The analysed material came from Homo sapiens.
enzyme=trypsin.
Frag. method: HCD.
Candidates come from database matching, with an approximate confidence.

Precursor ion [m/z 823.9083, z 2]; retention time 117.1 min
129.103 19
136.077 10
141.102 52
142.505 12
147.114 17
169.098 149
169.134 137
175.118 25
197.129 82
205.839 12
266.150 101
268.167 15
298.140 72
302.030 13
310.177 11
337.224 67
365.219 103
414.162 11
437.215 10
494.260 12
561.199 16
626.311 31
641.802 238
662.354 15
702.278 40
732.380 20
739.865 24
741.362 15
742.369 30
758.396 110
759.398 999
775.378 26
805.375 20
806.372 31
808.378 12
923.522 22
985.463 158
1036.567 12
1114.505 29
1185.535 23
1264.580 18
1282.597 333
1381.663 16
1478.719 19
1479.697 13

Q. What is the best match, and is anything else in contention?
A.
#1 PAPVPAEPFDNTTYK, 99%

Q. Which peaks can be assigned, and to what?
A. 759.398 = b8, 1282.597 = y11, 641.802 = y11^2+, 985.463 = y8, 169.098 = b2, 169.134 = internal PV-CO, 365.219 = b4, 266.150 = b3, 197.129 = internal PV, 298.140 = internal PAE, 337.224 = a4, 141.102 = a2, 626.311 = y5, 1114.505 = y9, 775.378 = y14^2+, 739.865 = y13^2+, 1185.535 = y10, 1478.719 = y13, 129.103 = y1-H2O, 1264.580 = y11-H2O, 147.114 = y1, 1381.663 = y12, 268.167 = internal APV, 662.354 = b7, 494.260 = y4-H2O, 310.177 = y2, 136.077 = Imm-Y